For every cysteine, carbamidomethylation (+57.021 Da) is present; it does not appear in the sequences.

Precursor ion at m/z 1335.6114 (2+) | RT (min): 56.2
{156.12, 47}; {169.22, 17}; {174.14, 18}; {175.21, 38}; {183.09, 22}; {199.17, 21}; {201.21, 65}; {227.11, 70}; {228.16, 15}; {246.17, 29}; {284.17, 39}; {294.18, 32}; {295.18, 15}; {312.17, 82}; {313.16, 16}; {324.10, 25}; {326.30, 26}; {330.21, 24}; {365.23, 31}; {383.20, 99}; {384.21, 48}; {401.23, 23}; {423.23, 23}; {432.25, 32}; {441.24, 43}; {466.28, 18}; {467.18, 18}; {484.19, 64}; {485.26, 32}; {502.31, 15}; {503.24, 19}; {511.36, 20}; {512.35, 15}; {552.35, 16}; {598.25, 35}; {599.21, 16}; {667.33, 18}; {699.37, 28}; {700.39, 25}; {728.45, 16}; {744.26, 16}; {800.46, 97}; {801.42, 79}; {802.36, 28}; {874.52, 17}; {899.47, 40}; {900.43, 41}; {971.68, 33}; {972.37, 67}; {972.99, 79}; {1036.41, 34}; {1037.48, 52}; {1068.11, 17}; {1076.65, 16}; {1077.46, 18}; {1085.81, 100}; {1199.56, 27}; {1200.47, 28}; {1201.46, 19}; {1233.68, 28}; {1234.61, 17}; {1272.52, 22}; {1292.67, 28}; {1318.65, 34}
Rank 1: (ac)-WTATPEPVEDTSDYHVTTSQHAR (0.90)
PTMs: acetylation on the N-terminus | Mass error: +3.3 ppm | Intensity explained: 38% | Neutral mass: 2669.208 Da | Order taken from the database: W1-T2, P5-E6, P7-D13
Peaks accounted for:
y1 175.21
y2 246.17
y3 383.20
y4 511.36
y5 598.25
y6 699.37
y7 800.46
y8 899.47
y9 1036.41
y10 1199.56
y17++ 972.37
b2 330.21
b3 401.23
b4 502.31
b6 728.45
y3-H2O 365.23
b2-H2O 312.17
b4-H2O 484.19
a1 201.21

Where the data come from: The sample was sourced from Salmonella phage SPN3US. The study asks whether mass spectrometry can characterise the proteome of the giant Salmonella phage SPN3US during liquid infection of Salmonella Typhimurium. Cultures were infected with phage or mock-infected with buffer and sampled at several time points after infection. Whole-cell proteins were separated by SDS-PAGE and each lane was cut into slices for LC-MS/MS. Sample conditions: material: cells; medium: M9CA medium with glucose. Protease: trypsin. Measured on Orbitrap Fusion Lumos. The fragment scans are low resolution (about ±0.5 m/z).